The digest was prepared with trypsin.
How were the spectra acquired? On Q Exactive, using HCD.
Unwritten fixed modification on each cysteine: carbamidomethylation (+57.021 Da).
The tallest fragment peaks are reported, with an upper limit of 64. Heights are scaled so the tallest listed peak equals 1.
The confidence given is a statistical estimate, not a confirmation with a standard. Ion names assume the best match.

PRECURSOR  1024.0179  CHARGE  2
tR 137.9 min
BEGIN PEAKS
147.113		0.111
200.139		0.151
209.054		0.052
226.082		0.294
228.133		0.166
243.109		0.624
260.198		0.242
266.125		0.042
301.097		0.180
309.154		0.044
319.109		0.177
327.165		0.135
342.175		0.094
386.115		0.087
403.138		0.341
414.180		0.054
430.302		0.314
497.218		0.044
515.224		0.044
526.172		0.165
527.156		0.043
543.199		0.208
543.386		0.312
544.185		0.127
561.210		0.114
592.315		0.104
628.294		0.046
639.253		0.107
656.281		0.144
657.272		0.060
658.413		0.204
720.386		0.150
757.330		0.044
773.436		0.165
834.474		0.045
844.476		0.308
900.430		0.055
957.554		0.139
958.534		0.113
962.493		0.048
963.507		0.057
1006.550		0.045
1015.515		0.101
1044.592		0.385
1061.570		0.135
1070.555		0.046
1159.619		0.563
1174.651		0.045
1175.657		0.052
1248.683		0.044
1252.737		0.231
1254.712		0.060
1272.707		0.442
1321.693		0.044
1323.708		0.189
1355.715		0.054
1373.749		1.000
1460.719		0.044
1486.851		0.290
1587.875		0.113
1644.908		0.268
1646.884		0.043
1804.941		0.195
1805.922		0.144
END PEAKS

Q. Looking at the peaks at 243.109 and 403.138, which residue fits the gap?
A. Delta = 160.029; match: cysteine (C) with carbamidomethylation (residue mass 160.031).

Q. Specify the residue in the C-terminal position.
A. K, that is, lysine.

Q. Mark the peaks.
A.
y1+ +K	147.113
y2+ +L	260.198
y4+ +GI	430.302
y5+ +L	543.386
y6+ +D	658.413
y7+ +D	773.436
y8+ +A	844.476
y9+ +L	957.554
y10+ +S	1044.592
y11+ +D	1159.619
y12+ +L	1272.707
y13+ +T	1373.749
y15+ +TI	1587.875
y16+ +G	1644.908
y17+ +C	1804.941
b2+ +NQ	243.109
b3+ +C	403.138
b5+ +GT	561.210
b2-NH3+	226.082
b3-NH3+	386.115
b5-H2O+	543.199
b5-NH3+	544.185
b6-H2O+	656.281
b6-NH3+	657.272
b7-H2O+	757.330
precursor-NH3++	1015.515
CGT-H2O internal	301.097
CGT internal	319.109

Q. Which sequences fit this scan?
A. NQCGTITLDSLADDLGILK (prob. 99%)